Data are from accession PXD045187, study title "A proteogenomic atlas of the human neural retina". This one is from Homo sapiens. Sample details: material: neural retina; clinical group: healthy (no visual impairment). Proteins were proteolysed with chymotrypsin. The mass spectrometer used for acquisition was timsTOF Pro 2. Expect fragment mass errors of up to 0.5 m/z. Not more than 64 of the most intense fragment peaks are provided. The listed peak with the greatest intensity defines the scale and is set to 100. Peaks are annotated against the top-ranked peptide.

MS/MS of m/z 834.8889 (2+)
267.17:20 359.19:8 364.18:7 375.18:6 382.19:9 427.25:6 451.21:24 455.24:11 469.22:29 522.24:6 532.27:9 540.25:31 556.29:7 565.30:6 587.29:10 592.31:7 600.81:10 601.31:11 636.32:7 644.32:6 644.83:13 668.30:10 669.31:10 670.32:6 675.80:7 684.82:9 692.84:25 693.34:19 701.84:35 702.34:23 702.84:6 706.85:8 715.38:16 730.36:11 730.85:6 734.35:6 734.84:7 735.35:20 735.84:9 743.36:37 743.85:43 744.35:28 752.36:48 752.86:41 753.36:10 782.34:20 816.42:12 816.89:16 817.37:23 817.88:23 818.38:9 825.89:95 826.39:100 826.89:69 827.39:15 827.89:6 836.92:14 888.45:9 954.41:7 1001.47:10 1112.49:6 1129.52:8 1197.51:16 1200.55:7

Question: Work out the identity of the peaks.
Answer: 267.17 [y2], 382.19 [y3], 469.22 [y4], 540.25 [y5], 668.30 [y6], 782.34 [y7], 954.41 [y9], 1197.51 [y11], 359.19 [b3], 587.29 [b5], 715.38 [b6], 816.42 [b7], 1001.47 [b9], 1129.52 [b10], 565.30 [b10^2], 1200.55 [b11], 600.81 [b11^2], 644.32 [b12^2], 701.84 [b13^2], 752.36 [b14^2], 364.18 [y3-H2O], 451.21 [y4-H2O], 522.24 [y5-H2O], 455.24 [b4-NH3], 1112.49 [b10-NH3], 825.89 [precursor-H2O^2]

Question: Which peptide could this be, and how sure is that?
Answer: QETIDKTANQASDTF - 0.99

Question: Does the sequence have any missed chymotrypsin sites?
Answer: Zero missed sites.

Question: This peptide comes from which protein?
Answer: Adipogenesis regulatory factor (ADIRF, Q15847), residues 51 to 65.